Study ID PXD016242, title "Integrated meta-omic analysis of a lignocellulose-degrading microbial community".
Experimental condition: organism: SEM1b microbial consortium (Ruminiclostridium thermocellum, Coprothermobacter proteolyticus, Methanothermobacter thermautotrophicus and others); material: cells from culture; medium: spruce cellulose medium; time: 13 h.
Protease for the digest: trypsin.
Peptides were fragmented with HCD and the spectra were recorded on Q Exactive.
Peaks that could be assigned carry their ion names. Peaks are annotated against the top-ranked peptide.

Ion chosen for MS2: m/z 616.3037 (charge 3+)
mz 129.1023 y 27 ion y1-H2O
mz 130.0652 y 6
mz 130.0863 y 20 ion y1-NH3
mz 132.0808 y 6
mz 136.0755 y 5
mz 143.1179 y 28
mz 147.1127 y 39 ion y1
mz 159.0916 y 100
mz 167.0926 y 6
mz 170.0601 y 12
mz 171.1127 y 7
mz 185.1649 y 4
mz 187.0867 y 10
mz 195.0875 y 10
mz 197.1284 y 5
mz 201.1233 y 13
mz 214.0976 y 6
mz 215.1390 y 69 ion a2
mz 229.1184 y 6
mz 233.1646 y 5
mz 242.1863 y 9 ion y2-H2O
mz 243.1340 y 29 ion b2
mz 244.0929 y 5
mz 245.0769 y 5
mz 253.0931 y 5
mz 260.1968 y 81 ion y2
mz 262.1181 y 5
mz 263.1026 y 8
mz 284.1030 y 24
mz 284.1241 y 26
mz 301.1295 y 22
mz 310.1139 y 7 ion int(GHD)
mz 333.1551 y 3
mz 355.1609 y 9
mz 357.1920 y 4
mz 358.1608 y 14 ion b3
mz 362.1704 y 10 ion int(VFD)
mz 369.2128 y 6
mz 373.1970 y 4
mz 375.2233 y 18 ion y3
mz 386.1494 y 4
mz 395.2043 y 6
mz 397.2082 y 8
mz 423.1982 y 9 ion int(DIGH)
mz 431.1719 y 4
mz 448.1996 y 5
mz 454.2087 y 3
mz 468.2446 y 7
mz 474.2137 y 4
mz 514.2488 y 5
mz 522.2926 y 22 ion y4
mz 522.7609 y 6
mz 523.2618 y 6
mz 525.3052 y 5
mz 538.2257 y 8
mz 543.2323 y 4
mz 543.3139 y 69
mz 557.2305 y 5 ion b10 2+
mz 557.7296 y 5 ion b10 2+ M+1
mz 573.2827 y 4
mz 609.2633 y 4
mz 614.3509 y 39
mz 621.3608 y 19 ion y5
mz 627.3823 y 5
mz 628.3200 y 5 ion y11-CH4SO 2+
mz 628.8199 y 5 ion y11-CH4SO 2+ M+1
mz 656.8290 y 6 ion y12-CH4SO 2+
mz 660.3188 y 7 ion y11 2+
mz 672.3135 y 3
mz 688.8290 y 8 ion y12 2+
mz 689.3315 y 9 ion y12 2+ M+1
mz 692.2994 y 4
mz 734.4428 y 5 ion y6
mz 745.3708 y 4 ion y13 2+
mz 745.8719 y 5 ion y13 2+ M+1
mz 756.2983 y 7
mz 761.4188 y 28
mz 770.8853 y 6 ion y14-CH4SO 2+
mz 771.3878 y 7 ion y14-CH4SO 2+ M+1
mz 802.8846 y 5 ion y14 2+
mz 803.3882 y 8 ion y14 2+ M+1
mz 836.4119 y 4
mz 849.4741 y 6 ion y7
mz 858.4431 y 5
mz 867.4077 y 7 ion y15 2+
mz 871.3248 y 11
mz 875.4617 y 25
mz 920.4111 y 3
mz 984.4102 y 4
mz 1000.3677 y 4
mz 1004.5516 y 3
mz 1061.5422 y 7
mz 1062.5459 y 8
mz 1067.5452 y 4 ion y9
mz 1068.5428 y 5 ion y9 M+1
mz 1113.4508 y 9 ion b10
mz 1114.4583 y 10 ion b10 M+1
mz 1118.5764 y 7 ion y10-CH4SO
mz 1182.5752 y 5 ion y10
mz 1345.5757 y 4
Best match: LEDIGHDAM[Oxidation]DLVFDIK, probability 99%
Modifications: oxidation on M9
Chemical formula: C81H127N19O28S
Theoretical neutral mass: 1845.8819 Da
Precursor error: +4.0 ppm
Intensity explained: 43%
Cleavages seen: 14 of 15
Source protein: Probable transaldolase (tal, B5Y9V1)
Species: Coprothermobacter proteolyticus
Neutral mass: 1845.889 Da
Residues the ladder does not order: A8-M9